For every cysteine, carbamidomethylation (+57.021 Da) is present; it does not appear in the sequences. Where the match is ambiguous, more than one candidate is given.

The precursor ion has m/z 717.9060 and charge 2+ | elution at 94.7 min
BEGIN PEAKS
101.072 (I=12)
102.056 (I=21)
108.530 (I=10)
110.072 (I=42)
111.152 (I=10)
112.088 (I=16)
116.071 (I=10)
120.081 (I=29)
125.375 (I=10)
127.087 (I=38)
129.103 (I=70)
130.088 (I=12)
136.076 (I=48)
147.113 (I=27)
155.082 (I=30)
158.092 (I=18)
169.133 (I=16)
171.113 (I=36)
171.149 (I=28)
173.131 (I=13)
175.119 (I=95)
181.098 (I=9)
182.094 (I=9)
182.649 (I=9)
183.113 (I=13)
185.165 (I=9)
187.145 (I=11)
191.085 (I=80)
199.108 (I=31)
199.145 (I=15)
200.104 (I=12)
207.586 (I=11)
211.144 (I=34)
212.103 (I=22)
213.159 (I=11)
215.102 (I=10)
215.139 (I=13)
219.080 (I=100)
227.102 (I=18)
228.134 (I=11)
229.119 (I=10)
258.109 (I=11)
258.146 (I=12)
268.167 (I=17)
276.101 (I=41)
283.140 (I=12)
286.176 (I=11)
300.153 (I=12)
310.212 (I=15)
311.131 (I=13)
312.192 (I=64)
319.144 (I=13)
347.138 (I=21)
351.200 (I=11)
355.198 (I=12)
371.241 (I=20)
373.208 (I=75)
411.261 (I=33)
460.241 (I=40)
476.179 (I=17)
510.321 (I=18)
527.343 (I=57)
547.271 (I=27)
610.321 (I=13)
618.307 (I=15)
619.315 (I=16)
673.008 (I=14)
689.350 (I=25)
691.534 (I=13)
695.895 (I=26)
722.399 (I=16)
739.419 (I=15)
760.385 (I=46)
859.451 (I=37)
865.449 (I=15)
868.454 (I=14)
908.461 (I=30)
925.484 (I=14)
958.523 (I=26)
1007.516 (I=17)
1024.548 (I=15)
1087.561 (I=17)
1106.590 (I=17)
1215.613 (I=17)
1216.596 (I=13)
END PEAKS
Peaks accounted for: 102.056 imm. E, 112.088 imm. R-NH3, 158.092 y1-NH3, 171.113 a2, 175.119 y1, 181.098 b2-H2O, 199.108 b2, 310.212 int(PLV), 312.192 b3, 371.241 y3, 411.261 b4, 527.343 y4, 722.399 y6-NH3, 739.419 y6, 868.454 y7, 908.461 b9, 925.484 y8, 1007.516 y9-NH3, 1024.548 y9, 1106.590 y10-NH3
Possible identities:
1) TPLVVGEPDRPVR | 99%
PTMs: none | Elemental formula: C63H107N19O19 | Mass error: -1.1 ppm | Share of listed intensity explained: 27% | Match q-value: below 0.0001 | Organism: Bordetella bronchiseptica | Order not shown by the fragments: T1-P2, P8-D9, P11-V12
Probably mixed in: M[+15.9949]AGAEVVAAASSPEK [z=2] - 147.113 y1, 219.080 b2, 276.101 b3, 347.138 b4, 373.208 y3, 460.241 y4, 476.179 b5, 547.271 y5, 618.307 y6, 689.350 y7, 760.385 y8, 859.451 y9, 958.523 y10, 1087.561 y11

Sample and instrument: The origin of the sample is Bordetella bronchiseptica. Conditions of this sample: material: cells; medium: Stainer-Scholte medium. Digested with trypsin. The mass spectrometer used for acquisition was Q Exactive.